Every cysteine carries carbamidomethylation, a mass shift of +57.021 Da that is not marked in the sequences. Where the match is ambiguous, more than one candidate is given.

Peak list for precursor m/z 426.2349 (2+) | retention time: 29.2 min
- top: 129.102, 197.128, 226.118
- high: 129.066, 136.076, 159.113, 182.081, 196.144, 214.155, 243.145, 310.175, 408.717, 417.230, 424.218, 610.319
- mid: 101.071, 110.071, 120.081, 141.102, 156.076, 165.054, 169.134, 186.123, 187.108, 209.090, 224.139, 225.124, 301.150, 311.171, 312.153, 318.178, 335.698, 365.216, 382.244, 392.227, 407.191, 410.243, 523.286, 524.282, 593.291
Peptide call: QISVNKY
Confidence in the match: almost certain
Theoretical neutral mass: 850.4549 Da
Bonds covered: 5 of 6
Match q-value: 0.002
Organism: Homo sapiens
Neutral mass: 850.455 Da
Peak assignments: 101.071 is a1, 136.076 is Imm-Y, 159.113 is int SV-CO, 182.081 is y1, 187.108 is int SV, 214.155 is a2, 224.139 is b2-H2O, 225.124 is b2-NH3, 243.145 is int NK, 301.150 is int SVN, 310.175 is y2, 311.171 is b3-H2O, 312.153 is b3-NH3, 335.698 is b6++, 407.191 is y3-NH3, 410.243 is b4-H2O, 417.230 is precursor-H2O++, 424.218 is y3, 523.286 is y4, 524.282 is b5-H2O, 593.291 is y5-NH3, 610.319 is y5

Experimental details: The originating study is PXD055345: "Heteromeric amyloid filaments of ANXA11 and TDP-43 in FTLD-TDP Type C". The origin of the sample is Homo sapiens. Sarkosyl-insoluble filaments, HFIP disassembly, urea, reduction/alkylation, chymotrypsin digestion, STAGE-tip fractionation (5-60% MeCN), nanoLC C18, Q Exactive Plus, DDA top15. Recorded for this sample: material: prefrontal cortex, sarkosyl-insoluble filament extract; clinical group: FTLD-TDP type C; extract: sarkosyl-insoluble, chymotrypsin digest; fraction: 2. Proteins were digested with chymotrypsin. Instrument: Q Exactive Plus, HCD.